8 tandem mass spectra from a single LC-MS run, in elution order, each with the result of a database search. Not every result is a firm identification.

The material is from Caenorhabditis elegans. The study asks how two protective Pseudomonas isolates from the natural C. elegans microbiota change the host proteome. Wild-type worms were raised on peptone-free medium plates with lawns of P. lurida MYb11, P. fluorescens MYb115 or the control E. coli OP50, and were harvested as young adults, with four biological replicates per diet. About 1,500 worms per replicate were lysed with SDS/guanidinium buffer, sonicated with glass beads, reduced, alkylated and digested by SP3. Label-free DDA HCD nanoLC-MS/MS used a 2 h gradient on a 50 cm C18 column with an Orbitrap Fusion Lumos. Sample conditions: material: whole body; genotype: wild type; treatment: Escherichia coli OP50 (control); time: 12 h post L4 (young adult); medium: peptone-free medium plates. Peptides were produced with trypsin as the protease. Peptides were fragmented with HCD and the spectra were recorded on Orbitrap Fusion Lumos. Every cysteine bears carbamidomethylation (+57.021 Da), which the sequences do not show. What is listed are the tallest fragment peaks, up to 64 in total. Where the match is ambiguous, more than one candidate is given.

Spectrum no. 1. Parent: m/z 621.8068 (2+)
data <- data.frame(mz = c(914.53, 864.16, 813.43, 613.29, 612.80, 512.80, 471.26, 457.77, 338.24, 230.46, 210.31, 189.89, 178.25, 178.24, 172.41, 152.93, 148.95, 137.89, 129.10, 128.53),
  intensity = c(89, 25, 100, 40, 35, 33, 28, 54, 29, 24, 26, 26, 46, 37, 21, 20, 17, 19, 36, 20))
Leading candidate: no reliable match

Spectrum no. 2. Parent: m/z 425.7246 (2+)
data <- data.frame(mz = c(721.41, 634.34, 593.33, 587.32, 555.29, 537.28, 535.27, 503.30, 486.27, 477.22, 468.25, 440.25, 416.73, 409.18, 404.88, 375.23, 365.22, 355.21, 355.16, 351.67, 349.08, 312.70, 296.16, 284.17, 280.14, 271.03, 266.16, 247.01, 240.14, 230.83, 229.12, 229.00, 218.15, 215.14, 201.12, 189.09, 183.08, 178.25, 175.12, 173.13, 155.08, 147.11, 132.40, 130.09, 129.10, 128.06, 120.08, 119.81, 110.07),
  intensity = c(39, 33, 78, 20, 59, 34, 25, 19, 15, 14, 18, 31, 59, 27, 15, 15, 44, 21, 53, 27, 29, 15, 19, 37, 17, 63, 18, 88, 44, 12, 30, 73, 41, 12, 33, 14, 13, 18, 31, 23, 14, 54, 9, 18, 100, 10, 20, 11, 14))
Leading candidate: [-17.0265]-QALEAAHK 0.80
Peak annotations: 129.10 y1-H2O, 555.29 y5, 147.11 y1, 284.17 y2, 537.28 y5-H2O, 409.18 int EAAH, 355.21 y3, 296.16 b3, 130.09 y1-NH3, 266.16 y2-H2O, 280.14 int AAH, 110.07 immonium H, 155.08 a2, 183.08 b2

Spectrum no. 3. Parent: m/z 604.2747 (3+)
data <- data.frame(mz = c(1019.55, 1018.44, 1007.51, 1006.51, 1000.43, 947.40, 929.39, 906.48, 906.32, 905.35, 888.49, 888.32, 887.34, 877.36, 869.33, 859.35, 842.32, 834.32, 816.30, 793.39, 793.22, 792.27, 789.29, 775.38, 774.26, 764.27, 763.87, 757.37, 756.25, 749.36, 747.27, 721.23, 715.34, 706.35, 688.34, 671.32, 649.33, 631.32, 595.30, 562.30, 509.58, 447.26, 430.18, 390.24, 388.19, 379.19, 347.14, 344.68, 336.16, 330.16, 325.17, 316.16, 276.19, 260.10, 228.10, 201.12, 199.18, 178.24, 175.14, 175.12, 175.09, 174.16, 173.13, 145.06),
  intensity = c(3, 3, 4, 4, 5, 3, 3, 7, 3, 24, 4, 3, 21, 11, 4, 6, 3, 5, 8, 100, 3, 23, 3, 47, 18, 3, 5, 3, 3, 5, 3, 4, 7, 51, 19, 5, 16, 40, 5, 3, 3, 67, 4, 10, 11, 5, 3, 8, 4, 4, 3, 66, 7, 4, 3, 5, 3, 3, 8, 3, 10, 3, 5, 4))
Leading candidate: no reliable match

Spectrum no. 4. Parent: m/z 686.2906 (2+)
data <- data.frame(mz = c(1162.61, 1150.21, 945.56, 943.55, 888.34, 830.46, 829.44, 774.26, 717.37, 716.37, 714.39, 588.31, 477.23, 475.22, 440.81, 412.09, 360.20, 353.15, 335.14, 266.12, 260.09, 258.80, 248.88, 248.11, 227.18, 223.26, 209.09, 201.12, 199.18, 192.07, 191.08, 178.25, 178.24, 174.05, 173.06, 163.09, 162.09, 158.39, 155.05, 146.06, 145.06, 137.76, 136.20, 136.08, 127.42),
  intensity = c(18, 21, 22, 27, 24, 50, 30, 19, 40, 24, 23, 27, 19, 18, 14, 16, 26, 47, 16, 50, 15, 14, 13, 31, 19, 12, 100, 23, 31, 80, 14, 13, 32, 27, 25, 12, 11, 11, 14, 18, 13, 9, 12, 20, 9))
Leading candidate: unassigned

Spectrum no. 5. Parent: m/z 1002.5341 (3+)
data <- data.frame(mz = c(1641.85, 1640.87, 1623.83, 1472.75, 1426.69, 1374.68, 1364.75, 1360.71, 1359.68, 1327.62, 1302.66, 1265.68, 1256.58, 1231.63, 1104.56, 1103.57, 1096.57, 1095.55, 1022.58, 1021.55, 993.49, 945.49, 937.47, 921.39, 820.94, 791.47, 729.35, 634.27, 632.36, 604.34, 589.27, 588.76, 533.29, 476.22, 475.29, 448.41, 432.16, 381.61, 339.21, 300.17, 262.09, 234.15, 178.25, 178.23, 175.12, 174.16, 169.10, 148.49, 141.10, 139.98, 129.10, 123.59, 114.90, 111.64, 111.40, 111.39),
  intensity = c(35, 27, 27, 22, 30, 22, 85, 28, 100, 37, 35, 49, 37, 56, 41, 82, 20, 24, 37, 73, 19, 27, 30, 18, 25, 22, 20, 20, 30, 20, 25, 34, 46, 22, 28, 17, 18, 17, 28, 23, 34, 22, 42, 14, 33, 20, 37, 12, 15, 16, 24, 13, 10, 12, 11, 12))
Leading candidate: none found

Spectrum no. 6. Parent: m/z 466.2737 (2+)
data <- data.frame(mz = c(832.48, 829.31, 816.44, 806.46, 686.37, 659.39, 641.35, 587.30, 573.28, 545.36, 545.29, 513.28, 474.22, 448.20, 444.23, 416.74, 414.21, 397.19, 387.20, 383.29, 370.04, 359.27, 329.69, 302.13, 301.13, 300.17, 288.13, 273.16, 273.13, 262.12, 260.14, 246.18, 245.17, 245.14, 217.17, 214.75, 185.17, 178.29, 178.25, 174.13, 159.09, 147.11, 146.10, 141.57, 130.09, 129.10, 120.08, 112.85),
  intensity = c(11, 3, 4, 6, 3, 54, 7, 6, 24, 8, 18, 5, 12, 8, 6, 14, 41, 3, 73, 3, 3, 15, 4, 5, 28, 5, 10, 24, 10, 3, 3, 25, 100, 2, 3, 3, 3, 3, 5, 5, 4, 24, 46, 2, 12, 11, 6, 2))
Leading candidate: no confident match

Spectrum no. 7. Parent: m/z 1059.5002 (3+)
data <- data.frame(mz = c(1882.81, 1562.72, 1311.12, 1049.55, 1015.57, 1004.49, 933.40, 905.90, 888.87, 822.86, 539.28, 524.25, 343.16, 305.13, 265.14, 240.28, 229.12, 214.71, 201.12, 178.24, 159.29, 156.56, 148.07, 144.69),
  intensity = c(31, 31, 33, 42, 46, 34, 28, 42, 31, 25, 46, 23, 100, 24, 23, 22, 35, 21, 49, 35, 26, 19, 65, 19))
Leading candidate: not identified

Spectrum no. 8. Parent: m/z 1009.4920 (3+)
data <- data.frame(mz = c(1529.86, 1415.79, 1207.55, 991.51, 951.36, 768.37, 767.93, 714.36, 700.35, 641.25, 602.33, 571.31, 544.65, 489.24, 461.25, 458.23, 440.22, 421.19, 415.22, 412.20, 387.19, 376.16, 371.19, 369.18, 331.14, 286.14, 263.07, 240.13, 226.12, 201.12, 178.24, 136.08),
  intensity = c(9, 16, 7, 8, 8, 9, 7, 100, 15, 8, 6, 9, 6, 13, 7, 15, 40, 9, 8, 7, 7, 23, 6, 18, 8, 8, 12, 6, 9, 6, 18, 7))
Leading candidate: [+42.0106]-SGVTAIEIPQWIQDNQEDFVPPVCNK 0.90
Bonds covered: 7 of 25
Peak annotations: 714.36 y6, 440.22 b5-H2O, 369.18 b4-H2O, 458.23 b5, 700.35 b7, 226.12 int PQ, 571.31 b6, 421.19 y3, 768.37 int PQWIQD, 415.22 int TAIE, 286.14 b3, 412.20 int PQW, 387.19 b4, 201.12 int VT
Probable co-eluting peptide: DM[+15.9949]IILPELVGGVIGIYNGK (2+, m/z 1009.06): 263.07 b2, 376.16 b3, 489.24 b4, 602.33 b5, 1415.79 y14